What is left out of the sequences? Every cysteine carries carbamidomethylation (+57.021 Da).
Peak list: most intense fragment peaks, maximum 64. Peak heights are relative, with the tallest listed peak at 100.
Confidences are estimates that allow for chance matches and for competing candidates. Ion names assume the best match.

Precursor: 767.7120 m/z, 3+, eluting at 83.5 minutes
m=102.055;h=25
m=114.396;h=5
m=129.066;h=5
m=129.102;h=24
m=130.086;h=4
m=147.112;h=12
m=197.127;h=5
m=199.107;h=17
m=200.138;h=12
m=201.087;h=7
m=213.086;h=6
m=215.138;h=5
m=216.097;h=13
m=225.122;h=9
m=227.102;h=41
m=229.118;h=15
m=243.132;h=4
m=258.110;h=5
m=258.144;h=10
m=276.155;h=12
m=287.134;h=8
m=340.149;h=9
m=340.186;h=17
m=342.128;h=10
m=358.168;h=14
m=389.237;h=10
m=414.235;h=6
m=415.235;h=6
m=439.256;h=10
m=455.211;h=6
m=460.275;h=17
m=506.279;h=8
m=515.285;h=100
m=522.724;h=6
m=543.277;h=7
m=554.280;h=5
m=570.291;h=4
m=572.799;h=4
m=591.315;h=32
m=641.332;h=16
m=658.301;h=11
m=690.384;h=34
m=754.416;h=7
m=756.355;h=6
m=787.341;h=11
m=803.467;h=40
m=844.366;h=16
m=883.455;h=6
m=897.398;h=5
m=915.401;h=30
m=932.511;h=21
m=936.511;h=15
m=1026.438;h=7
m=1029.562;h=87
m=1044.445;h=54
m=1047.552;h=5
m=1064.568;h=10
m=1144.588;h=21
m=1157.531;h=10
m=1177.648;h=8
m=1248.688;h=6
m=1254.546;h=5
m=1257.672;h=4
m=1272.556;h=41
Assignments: y1 147.112 | y2 276.155 | y3 389.237 | y4 460.275 | y5 591.315 | y6 690.384 | y7 803.467 | y8 932.511 | y9 1029.562 | y9++ 515.285 | y10 1144.588 | y10++ 572.799 | y11 1257.672 | b2 200.138 | b4 414.235 | b5 543.277 | b6 658.301 | b7 787.341 | b8 844.366 | b9 915.401 | b10 1044.445 | b10++ 522.724 | b11 1157.531 | b12 1272.556 | y1-H2O 129.102 | y1-NH3 130.086 | y2-H2O 258.144 | y9-H2O++ 506.279 | b4-NH3++ 199.107 | b9-H2O 897.398 | b10-H2O 1026.438 | b12-H2O 1254.546 | internal-GA 129.066 | internal-AE 201.087 | internal-DP 213.086 | internal-EL-CO 215.138 | internal-EL-H2O 225.122 | internal-PE 227.102 | internal-LD 229.118 | internal-EL 243.132 | internal-EGA 258.110 | internal-PEL 340.186 | internal-DPE 342.128 | internal-LVMA 415.235 | internal-PELV 439.256 | internal-ELDP 455.211 | internal-PELVM 570.291 | internal-PELVMA 641.332 | immonium E 102.055
Top candidate: AKVDEDEGAELDPELVMAIEK 99%
Modifications: none; Elemental formula: C98H161N23O38S; Theoretical neutral mass: 2300.1094 Da; Explained intensity: 88%; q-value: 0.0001; Observed mass: 2300.114 Da; Order not fixed by the main ion series: A1-K2, V3-D4
Likely co-fragmented peptide: NTAALQGNITFSVAK, 2+, precursor 767.91. Ions: b2 216.097 | b3 287.134 | b4 358.168 | b9 883.455 | y9 936.511 | y10 1064.568 | y11 1177.648 | y12 1248.688

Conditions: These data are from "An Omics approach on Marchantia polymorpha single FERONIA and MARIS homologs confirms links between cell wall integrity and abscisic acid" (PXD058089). Source organism: Marchantia polymorpha. Experimental condition: run type: fraction series; material: thallus with rhizoids; pooled conditions: Tak-1, Tak-2, Mpfer-1, Mpmri-1; extract: strong cation exchange fractionation; fraction: SCX fraction 5. Enzyme used for proteolysis: trypsin. Acquired on Q Exactive Plus with HCD.